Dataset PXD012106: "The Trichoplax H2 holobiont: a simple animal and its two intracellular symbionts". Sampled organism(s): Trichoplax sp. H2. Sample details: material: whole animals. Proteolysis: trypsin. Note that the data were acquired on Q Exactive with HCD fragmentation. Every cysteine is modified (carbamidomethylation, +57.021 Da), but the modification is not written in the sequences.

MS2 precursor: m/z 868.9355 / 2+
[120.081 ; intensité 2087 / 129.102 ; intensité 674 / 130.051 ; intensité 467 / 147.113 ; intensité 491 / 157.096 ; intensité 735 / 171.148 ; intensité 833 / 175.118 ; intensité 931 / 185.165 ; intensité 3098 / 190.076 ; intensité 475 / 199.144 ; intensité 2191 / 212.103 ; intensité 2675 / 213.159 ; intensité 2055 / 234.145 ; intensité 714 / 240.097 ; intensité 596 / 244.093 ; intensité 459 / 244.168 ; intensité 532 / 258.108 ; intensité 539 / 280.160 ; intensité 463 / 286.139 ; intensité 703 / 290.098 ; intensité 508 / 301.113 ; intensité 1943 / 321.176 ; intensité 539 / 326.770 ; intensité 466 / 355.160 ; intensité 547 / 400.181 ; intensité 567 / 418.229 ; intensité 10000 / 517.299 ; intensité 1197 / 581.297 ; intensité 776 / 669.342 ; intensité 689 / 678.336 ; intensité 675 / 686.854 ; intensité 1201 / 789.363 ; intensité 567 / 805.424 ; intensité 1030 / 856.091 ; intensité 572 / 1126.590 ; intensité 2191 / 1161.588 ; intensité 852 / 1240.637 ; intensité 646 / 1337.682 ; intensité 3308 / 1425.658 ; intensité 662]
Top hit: VGENPNPSTLFSFATR - 0.90
PTMs: none | Formula: C77H117N21O25 | Calculated monoisotopic mass: 1735.8529 Da | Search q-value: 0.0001 | Precursor neutral mass: 1735.856 Da | Residues the ladder does not order: V1-G2, P7-F11, S12-T15
Fragment matches:
175.12  y1
581.30  y5
1126.59  y10
1240.64  y11
1337.68  y12
669.34  y12++
157.10  b2
286.14  b3
400.18  b4
129.10  a2
301.11  int(GEN)
120.08  imm F